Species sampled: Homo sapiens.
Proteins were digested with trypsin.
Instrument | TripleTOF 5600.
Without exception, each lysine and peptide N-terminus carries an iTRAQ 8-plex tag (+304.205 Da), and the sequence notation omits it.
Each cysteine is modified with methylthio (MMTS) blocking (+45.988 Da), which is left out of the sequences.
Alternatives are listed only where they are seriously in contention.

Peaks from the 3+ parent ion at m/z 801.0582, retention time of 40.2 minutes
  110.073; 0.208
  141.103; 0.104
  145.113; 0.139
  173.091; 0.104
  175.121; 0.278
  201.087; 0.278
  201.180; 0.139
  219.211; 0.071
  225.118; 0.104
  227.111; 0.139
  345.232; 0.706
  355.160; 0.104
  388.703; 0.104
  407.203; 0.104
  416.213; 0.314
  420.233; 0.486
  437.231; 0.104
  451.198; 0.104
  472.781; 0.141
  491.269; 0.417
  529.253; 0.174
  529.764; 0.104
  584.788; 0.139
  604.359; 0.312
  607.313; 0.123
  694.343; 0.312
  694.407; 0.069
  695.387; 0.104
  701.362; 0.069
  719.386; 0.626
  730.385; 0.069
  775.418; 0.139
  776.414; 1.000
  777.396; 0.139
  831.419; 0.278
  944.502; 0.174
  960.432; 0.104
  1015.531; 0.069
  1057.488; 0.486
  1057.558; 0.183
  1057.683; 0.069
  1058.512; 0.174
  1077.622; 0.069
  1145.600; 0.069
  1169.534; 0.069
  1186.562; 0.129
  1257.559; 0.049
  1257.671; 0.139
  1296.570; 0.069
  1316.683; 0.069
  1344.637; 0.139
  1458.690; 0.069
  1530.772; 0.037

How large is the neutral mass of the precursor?
M = (m/z − 1.00728) × 3 = 2400.153 Da.

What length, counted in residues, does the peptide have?
The peptide is 20 residues long.

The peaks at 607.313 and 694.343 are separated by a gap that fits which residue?
The two peaks differ by 87.030; this matches serine (S), residue mass 87.032.

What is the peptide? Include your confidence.
DALDGPAAEAEPEHSFDGLR
Match confidence: 0.99

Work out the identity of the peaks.
110.073: immonium H; 173.091: internal-AE-CO; 175.121: y1+; 201.087: internal-AE; 407.203: y7-H2O++; 416.213: y7++; 420.233: b1+; 491.269: b2+; 529.253: y9++; 604.359: b3+; 607.313: y5+; 694.343: y6+; 719.386: b4+; 776.414: b5+; 831.419: y7+; 944.502: b7+; 1015.531: b8+; 1057.488: y9+; 1169.534: y10-NH3+; 1186.562: y10+; 1344.637: b11+

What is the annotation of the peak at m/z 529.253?
Peak m/z 529.253 -> y9++: the last 9 residues (PEHSFDGLR), charge 2+.

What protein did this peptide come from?
Plectin (PLEC, Q15149), residues 2768 to 2787.

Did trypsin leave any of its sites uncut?
It has none.